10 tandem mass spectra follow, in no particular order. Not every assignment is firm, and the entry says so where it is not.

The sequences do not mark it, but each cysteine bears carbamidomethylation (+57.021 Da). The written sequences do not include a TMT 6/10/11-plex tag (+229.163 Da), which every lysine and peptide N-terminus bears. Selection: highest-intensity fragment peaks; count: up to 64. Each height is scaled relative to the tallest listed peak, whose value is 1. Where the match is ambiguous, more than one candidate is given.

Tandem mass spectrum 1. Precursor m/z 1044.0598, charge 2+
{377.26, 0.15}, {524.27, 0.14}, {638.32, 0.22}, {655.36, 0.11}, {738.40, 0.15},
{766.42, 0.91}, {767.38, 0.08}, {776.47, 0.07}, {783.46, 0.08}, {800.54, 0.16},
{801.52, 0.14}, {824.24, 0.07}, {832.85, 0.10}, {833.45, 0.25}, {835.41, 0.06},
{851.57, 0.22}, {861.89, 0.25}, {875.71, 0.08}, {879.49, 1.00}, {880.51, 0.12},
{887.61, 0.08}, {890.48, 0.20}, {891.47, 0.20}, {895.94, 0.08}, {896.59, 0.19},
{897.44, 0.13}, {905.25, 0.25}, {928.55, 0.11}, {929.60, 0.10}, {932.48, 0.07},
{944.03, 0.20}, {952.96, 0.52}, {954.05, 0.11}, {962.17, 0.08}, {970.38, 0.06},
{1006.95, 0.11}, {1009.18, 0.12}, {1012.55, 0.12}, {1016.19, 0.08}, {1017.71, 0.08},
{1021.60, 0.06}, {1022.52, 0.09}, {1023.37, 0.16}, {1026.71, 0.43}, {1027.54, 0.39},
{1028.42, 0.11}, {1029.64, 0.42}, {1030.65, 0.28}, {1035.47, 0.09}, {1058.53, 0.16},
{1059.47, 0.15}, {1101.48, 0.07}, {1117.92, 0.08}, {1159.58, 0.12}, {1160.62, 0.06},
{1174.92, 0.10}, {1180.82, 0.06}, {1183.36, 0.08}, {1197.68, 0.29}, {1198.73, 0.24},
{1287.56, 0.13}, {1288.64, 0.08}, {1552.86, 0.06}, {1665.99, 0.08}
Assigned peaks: 890.48: y8, 1058.53: y10, 1159.58: y11, 1287.56: y12, 800.54: b6, 928.55: b7, 1029.64: b8, 1197.68: b10, 776.47: y7-NH3, 1012.55: b8-NH3, 1180.82: b10-NH3, 1030.65: b8 iso1, 1160.62: y11 iso1, 1198.73: b10 iso1, 1288.64: y12 iso1
Proposed sequence: GLLTGEQTPAPQELGSLF, toss-up

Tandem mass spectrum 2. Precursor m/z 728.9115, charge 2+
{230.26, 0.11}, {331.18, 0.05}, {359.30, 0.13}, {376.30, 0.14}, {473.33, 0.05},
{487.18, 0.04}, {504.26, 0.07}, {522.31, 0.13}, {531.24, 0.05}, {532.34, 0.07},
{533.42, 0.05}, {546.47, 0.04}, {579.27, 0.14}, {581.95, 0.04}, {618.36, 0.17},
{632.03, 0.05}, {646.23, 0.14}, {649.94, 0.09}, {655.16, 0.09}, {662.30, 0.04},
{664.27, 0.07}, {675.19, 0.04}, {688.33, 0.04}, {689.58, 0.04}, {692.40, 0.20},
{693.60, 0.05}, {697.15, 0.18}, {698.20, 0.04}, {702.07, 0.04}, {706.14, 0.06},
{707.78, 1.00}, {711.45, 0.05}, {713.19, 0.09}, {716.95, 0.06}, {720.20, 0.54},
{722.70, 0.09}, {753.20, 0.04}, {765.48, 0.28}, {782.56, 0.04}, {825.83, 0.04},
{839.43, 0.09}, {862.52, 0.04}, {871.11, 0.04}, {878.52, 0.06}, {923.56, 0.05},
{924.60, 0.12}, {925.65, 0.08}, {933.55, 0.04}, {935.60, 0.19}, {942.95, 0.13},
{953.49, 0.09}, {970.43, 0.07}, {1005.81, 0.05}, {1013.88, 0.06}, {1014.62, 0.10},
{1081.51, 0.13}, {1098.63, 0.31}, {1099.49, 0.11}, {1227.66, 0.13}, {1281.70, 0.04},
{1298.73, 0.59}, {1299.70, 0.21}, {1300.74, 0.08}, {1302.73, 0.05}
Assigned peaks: 376.30: y1, 618.36: y3, 765.48: y4, 878.52: y5, 935.60: y6, 1098.63: y7, 522.31: b2, 579.27: b3, 692.40: b4, 839.43: b5, 953.49: b6, 1081.51: b7, 331.18: a1, 359.30: b1 or y1-NH3, 720.20: precursor-H2O^2, 693.60: b4 iso1, 1099.49: y7 iso1
Proposed sequence: EYGIFNQK, near certain
Precursor mass error: -3.0 ppm | Share of listed intensity explained: 37% | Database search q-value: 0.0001 | Organism: Rattus norvegicus

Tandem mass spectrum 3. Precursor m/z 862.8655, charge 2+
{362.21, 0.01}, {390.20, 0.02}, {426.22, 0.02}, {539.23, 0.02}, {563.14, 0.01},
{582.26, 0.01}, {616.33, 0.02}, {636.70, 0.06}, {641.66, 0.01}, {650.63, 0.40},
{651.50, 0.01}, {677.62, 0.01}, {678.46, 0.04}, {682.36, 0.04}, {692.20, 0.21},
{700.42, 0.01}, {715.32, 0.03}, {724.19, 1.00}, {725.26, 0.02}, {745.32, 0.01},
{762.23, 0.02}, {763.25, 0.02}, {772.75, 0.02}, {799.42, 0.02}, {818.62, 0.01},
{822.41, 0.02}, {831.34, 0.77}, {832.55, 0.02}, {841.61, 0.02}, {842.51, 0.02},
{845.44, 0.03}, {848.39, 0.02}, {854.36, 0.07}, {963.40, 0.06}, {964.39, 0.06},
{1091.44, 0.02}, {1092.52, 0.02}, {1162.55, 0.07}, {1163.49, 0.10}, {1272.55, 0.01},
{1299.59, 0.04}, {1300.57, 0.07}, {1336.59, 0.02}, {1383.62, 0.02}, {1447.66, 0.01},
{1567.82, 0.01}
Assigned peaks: 426.22: y3, 390.20: b1, 848.39: b5, 963.40: b6, 1162.55: b8, 1299.59: b9, 650.63: b9^2, 724.19: b10^2, 1092.52: y9-NH3, 831.34: b5-NH3, 362.21: a1
Proposed sequence: CPEMTDQAHM(+15.99)PY, near certain
Precursor mass error: -2.5 ppm | Share of listed intensity explained: 69% | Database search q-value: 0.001

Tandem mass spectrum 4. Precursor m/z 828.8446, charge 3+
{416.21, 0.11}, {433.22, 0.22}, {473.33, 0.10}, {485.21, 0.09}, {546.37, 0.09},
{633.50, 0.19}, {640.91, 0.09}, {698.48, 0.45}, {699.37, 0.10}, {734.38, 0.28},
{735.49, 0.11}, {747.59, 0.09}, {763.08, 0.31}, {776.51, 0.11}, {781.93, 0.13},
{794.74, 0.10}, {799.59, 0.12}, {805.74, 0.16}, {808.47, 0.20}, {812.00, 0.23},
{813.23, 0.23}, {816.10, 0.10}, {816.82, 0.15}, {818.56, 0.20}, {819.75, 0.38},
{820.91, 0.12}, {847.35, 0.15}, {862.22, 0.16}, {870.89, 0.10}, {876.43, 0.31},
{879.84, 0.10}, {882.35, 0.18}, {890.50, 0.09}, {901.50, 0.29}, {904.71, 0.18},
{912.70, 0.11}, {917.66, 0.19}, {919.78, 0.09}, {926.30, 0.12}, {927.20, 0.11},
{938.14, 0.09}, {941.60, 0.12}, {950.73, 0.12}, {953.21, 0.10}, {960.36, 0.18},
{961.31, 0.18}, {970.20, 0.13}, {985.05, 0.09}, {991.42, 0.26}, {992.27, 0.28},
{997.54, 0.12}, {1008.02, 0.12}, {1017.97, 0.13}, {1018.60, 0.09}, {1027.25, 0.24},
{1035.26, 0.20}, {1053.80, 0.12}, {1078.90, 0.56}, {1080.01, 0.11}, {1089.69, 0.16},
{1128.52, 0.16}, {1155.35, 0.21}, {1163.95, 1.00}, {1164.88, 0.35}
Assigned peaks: 433.22: y2, 546.37: y3, 633.50: y4, 734.38: y5, 847.35: y6, 1089.69: y8, 1035.26: y15^2, 1078.90: y16^2, 416.21: b2, 640.91: b8^2, 698.48: b9^2, 763.08: b10^2, 819.75: b11^2, 876.43: b12^2, 970.20: b14^2, 485.21: b3-H2O, 735.49: y5 iso1
Proposed sequence: VSSPPLLKDELLTSLGK, near certain
Precursor mass error: -2.6 ppm | Share of listed intensity explained: 32% | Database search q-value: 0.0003 | Organism: Rattus norvegicus

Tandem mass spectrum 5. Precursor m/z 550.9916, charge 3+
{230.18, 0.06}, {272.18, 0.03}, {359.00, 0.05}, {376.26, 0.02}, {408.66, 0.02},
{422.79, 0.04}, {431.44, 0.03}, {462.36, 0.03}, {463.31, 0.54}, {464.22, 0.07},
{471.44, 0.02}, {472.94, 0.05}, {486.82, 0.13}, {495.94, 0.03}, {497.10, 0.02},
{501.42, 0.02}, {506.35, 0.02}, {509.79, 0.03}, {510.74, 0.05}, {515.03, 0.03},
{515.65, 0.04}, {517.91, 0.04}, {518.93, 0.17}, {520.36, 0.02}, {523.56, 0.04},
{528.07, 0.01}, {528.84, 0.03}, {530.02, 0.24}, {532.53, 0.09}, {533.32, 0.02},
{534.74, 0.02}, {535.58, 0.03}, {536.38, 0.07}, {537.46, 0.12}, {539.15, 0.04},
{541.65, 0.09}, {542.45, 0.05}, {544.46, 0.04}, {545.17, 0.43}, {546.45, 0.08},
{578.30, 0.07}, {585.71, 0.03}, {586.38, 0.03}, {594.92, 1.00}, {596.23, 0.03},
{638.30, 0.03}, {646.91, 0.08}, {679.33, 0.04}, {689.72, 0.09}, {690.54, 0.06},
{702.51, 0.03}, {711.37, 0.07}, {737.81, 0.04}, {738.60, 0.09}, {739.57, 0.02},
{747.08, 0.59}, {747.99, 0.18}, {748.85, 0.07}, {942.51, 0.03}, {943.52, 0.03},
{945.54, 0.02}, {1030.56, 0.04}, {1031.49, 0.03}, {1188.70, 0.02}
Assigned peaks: 376.26: y1, 463.31: y2, 578.30: y3, 679.33: y4, 646.91: y7^2, 422.79: b3^2, 486.82: b4^2, 537.46: b5^2, 1188.70: b6, 594.92: b6^2, 545.17: precursor-H2O^3, 464.22: y2 iso1
Proposed sequence: EKQQTN(+0.98)SK, near certain
Precursor mass error: -1.6 ppm | Share of listed intensity explained: 45% | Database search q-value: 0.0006 | Organism: Rattus norvegicus

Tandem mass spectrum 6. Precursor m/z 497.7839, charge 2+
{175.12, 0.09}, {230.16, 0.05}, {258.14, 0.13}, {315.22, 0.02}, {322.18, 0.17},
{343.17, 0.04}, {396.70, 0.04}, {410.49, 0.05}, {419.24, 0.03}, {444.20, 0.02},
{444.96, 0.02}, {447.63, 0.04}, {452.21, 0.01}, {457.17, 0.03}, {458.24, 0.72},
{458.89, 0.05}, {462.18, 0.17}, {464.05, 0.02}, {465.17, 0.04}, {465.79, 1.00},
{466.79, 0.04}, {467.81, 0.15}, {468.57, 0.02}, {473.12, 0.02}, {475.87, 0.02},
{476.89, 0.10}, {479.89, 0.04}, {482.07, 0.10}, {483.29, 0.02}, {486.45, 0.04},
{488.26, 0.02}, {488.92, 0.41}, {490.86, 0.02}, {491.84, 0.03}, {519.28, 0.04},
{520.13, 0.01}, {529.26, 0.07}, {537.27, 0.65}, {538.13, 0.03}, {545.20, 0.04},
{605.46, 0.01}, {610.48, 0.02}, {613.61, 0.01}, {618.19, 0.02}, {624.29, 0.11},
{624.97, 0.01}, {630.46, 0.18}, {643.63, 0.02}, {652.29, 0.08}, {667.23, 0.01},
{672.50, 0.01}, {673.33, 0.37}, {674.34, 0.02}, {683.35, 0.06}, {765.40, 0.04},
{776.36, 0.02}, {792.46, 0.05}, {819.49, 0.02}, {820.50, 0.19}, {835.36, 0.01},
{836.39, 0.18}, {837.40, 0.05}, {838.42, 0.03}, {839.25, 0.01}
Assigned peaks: 175.12: y1, 537.27: y5, 652.29: y6, 343.17: b1, 458.24: b2, 529.26: b3, 683.35: b5, 820.50: b6, 519.28: y5-H2O, 315.22: a1, 792.46: a6, 488.92: precursor-H2O^2, 520.13: y5-H2O iso1, 538.13: y5 iso1
Proposed sequence: IDAPGHR, very likely
Precursor mass error: -2.6 ppm | Share of listed intensity explained: 40% | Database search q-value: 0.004

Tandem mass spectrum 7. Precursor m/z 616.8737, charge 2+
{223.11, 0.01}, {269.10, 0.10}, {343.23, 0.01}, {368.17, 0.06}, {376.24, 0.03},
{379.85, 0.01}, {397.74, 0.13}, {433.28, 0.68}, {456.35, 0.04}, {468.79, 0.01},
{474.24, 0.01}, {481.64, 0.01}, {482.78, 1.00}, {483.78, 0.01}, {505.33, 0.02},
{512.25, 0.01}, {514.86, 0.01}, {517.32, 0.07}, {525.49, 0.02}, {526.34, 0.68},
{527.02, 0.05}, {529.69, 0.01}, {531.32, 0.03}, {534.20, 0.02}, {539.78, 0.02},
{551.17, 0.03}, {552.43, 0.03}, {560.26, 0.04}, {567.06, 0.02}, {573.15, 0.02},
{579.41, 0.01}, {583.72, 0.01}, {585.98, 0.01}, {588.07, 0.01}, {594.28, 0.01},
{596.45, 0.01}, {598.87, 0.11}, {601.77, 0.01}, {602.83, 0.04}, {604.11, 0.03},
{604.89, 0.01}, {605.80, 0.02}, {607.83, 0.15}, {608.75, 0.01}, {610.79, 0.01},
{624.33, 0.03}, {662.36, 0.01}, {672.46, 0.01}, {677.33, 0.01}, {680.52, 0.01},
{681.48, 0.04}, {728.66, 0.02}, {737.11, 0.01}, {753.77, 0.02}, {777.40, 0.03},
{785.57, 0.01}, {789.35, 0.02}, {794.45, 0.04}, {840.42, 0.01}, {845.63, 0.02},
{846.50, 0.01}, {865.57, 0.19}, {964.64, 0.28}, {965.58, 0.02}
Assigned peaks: 269.10: y2, 368.17: y3, 552.43: y5, 777.40: y7, 456.35: b2, 681.48: b4, 794.45: b5, 865.57: b6, 964.64: b7, 534.20: y5-H2O, 607.83: precursor-H2O^2, 965.58: b7 iso1
Proposed sequence: LLPQLAVSY, near certain
Precursor mass error: -4.1 ppm | Share of listed intensity explained: 22% | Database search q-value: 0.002 | Organism: Rattus norvegicus

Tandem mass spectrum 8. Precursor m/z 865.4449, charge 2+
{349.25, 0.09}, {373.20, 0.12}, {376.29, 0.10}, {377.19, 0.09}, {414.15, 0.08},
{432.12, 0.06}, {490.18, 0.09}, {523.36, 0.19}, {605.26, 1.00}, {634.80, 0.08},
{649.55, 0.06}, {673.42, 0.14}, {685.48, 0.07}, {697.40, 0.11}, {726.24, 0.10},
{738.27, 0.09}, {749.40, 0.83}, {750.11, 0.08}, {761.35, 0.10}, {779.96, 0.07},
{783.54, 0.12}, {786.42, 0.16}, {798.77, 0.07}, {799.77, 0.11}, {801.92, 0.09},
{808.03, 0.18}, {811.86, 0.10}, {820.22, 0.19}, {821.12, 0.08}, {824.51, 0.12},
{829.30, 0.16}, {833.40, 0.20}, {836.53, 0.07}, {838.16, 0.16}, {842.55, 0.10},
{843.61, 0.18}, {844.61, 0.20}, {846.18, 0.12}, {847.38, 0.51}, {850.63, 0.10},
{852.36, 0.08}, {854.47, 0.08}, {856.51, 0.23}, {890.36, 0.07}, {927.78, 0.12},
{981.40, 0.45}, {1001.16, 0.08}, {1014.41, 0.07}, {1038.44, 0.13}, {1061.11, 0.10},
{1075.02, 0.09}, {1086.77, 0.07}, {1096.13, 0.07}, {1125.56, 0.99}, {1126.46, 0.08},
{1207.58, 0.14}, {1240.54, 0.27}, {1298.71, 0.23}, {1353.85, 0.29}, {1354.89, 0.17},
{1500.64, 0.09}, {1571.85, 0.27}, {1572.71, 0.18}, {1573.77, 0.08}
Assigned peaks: 376.29: y1, 523.36: y2, 749.40: y4, 1038.44: y6, 1125.56: y7, 1240.54: y8, 377.19: b1, 490.18: b2, 605.26: b3, 852.36: b5, 981.40: b6, 1207.58: b8, 349.25: a1, 856.51: precursor-H2O^2, 1126.46: y7 iso1
Proposed sequence: FLDSCEPEFK, near certain
Precursor mass error: -2.7 ppm | Share of listed intensity explained: 43% | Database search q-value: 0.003 | Organism: Rattus norvegicus

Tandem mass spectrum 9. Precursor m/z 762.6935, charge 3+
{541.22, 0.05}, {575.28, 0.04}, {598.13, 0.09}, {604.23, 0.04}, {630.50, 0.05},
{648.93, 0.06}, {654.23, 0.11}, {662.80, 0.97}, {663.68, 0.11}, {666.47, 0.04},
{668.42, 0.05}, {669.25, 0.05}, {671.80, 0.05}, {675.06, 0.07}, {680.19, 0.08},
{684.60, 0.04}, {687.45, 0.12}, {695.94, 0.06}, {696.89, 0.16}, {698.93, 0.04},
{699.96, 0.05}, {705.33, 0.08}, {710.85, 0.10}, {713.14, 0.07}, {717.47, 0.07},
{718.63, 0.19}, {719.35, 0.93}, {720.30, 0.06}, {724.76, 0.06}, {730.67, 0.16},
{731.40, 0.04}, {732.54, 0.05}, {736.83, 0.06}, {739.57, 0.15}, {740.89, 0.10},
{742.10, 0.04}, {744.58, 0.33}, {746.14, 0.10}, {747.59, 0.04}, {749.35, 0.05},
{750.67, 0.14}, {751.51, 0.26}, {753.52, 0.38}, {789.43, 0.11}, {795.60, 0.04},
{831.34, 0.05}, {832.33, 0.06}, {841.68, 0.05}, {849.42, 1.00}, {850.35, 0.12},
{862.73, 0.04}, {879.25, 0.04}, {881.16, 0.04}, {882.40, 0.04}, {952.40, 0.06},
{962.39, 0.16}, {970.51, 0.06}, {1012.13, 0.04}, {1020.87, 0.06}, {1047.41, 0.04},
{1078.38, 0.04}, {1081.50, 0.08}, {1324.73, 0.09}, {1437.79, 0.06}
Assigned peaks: 849.42: y8, 962.39: y9, 575.28: b4, 789.43: b6, 952.40: b7, 1081.50: b8, 598.13: b9^2, 1324.73: b10, 662.80: b10^2, 1437.79: b11, 719.35: b11^2, 970.51: b16^2, 850.35: y8 iso1
Proposed sequence: SGNSDVYENEIPGGQYTNL, very likely
Precursor mass error: -2.8 ppm | Share of listed intensity explained: 47% | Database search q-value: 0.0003 | Organism: Rattus norvegicus

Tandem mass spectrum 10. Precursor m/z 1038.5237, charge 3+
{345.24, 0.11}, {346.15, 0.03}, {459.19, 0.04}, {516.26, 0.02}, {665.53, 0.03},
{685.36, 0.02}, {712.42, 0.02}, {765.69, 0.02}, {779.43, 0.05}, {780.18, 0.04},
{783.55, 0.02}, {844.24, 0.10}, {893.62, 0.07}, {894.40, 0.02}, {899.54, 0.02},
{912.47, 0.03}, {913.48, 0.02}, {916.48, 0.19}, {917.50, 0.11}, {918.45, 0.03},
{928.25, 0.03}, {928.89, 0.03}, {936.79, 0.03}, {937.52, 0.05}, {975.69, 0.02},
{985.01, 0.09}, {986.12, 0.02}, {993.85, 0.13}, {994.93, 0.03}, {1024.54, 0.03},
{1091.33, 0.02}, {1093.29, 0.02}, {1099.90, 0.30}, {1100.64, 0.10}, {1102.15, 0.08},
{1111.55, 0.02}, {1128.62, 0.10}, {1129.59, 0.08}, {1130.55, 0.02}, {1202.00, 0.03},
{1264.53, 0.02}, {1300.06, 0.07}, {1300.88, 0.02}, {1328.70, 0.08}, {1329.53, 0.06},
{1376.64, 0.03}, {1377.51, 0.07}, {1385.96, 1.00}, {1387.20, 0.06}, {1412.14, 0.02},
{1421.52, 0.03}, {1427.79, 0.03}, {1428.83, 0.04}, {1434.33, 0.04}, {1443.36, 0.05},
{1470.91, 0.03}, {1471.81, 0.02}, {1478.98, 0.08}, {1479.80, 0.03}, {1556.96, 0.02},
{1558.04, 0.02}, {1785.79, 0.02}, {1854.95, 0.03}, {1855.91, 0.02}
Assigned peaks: 459.19: y4, 916.48: y8, 1128.62: y10, 1328.70: y12, 1427.79: y13, 1556.96: y14, 345.24: b1, 516.26: b3, 712.42: b5, 783.55: b6, 912.47: b7, 1428.83: b11, 844.24: b13^2, 993.85: b16^2, 1099.90: b18^2, 685.36: y6-NH3, 899.54: y8-NH3, 1854.95: b15-H2O, 917.50: y8 iso1, 1129.59: y10 iso1, 1329.53: y12 iso1, 1558.04: y14 iso1
Proposed sequence: N(+0.98)GNPVAENFRVEEVSLPDTINEGQVR, very likely; alternatively NGN(+0.98)PVAENFRVEEVSLPDTINEGQVR, long shot
Precursor mass error: -4.3 ppm | Share of listed intensity explained: 39%

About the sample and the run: The sample was obtained from Rattus norvegicus. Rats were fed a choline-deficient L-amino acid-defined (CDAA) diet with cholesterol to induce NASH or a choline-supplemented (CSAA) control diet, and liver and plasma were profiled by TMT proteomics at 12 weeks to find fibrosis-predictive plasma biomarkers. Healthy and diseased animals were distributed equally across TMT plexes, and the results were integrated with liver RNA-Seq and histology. The peptides come from proteins digested with trypsin. Peptides were fragmented with CID and the spectra were recorded on Orbitrap Fusion Lumos. Fragments were measured at unit resolution, so match them within 0.5 m/z.